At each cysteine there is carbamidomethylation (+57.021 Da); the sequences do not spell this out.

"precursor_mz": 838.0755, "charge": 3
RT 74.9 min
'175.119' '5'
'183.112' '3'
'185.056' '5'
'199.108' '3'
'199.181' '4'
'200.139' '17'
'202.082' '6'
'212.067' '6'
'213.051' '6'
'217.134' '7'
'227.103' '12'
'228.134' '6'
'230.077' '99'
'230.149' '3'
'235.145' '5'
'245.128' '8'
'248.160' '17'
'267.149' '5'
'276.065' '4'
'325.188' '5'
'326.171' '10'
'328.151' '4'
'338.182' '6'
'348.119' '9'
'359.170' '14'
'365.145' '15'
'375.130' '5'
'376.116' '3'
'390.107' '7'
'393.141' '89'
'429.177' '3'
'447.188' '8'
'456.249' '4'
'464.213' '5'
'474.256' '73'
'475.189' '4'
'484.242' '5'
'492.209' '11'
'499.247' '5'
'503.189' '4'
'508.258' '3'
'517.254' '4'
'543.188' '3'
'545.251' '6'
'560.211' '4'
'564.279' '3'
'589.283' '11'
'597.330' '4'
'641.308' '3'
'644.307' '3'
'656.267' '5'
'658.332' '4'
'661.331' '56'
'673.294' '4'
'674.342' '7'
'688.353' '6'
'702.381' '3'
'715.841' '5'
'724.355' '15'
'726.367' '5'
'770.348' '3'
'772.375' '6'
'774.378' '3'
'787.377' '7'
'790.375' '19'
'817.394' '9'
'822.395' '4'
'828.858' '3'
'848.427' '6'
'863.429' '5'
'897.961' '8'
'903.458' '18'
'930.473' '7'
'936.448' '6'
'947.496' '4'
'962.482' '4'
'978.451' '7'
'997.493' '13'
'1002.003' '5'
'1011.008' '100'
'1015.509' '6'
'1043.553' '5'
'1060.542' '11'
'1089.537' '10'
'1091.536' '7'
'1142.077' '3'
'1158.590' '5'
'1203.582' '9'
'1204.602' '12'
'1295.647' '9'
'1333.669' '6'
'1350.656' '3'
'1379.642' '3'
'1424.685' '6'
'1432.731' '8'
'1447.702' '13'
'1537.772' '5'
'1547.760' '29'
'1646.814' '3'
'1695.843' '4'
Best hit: DNYVPEVSALEHDIIEVDPETK
How sure: very strong, 99%
Molecular formula: C110H170N26O41; Theoretical neutral mass: 2511.2017 Da; Error: +1.2 ppm; Matched intensity: 54%; Backbone bonds with an ion: 15 of 21; Residues the ladder does not order: D1-N2, P5-E6, V7-A9, P19-E20, T21-K22
Fragment assignments:
mz,ion
199.11,internal PE-CO
202.08,a2+
212.07,b2-H2O+
213.05,b2-NH3+
227.10,internal PE
230.08,b2+
230.15,y2-H2O+
248.16,y2+
326.17,internal VPE
328.15,internal PET
365.15,a3+
375.13,b3-H2O+
376.12,b3-NH3+
393.14,b3+
456.25,y4-H2O+
464.21,a4+
474.26,y4+
484.24,internal PEVSA
492.21,b4+
589.28,y5+
688.35,y6+
817.39,y7+
897.96,y16++
930.47,y8+
1002.00,y18-H2O++
1011.01,y18++
1043.55,y9+
1060.54,y19++
1142.08,y20++
1158.59,y10+
1295.65,y11+
1424.69,y12+
1537.77,y13+

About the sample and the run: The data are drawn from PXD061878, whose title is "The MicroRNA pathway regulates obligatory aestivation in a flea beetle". Material from Psylliodes chrysocephalus was analysed. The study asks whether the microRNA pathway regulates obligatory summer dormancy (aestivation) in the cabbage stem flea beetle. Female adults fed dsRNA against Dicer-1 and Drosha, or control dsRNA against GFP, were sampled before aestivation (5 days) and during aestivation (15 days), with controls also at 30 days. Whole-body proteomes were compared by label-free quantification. Conditions of this sample: material: whole body, adult females (pool of 4). Protease for the digest: trypsin. Note that the data were acquired on Q Exactive with HCD fragmentation.